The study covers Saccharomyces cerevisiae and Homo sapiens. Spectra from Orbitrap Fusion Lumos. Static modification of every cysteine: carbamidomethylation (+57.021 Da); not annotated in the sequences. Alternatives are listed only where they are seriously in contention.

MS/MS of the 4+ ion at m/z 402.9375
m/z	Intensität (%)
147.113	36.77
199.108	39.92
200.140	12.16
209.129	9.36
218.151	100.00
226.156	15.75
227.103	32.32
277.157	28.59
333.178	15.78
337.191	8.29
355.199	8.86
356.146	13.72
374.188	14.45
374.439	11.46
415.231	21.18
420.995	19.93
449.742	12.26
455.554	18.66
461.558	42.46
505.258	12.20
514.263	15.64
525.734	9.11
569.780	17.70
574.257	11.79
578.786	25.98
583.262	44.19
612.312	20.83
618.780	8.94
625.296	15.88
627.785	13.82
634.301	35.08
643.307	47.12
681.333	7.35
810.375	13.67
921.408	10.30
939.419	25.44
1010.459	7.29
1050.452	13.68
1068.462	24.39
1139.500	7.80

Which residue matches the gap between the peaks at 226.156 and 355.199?
The peaks are 129.043 apart, matching glutamate (E) with residue mass 129.043.

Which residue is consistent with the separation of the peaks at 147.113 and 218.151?
The separation is 71.038, consistent with alanine (A) at residue mass 71.037.

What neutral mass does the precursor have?
Computed: 1607.721 Da. Method: (m/z − 1.00728) × 4.

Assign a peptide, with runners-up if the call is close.
KPEEES[Phospho]PRKDDAK
Certainty: confident, 99%
Could also be: none

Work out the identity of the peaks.
  147.11 y1
  199.11 int(PE-CO)
  200.14 y2-H2O
  209.13 b2-NH3
  218.15 y2
  226.16 b2
  227.10 int(PE)
  277.16 y7 3+
  333.18 y3
  337.19 b3-H2O
  355.20 b3
  356.15 int(PEE)
  415.23 y7 2+
  449.74 y8-H3PO4 2+
  514.26 y9-H3PO4 2+
  578.79 y10-H3PO4 2+
  612.31 int(PRKDD)
  643.31 y11-H3PO4 2+